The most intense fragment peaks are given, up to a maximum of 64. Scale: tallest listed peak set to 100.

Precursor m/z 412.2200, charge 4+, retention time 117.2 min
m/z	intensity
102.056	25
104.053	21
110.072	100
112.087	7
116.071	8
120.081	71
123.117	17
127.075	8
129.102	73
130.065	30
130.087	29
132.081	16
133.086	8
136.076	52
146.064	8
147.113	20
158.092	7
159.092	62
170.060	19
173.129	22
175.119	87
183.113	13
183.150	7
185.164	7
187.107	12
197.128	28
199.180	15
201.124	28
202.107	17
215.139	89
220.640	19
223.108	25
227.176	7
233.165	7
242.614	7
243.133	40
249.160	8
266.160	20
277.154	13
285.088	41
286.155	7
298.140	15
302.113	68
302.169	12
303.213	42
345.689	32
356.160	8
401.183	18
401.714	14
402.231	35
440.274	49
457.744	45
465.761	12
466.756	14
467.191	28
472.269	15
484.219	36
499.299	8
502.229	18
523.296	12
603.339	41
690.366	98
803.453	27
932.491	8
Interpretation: WDVTVLELSYHKR
Estimated probability: 0.90
Modified residues: none | Molecular formula: C76H116N20O21 | Precursor mass error: -7.0 ppm | Share of listed intensity explained: 64% | Bond coverage: 11 of 12 | Species: Homo sapiens | Precursor neutral mass: 1644.851 Da
Fragment annotation: y(1) (175.119); y(2) (303.213); y(3) (440.274); y(3)++ (220.640); y(4) (603.339); y(4)++ (302.169); y(5) (690.366); y(5)++ (345.689); y(6) (803.453); y(6)++ (402.231); y(7) (932.491); y(7)++ (466.756); y(8)++ (523.296); b(2) (302.113); b(3) (401.183); b(4) (502.229); y(1)-NH3 (158.092); y(7)-H2O++ (457.744); b(4)-H2O (484.219); int VT-CO (173.129); int VT-H2O (183.113); int VT (201.124); int LE-CO (215.139); int LE (243.133); int HK (266.160); immonium E (102.056); immonium H (110.072); immonium R-NH3 (112.087); immonium Y (136.076); immonium W (159.092)

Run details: The sample comes from Homo sapiens. Conditions of this sample: material: fibroblast cells; treatment: interleukin 1-beta; extract: nuclear protein fraction; method: data-dependent LC-MS/MS, Q Exactive, label-free. Digestion: trypsin. How were the ions fragmented? By HCD.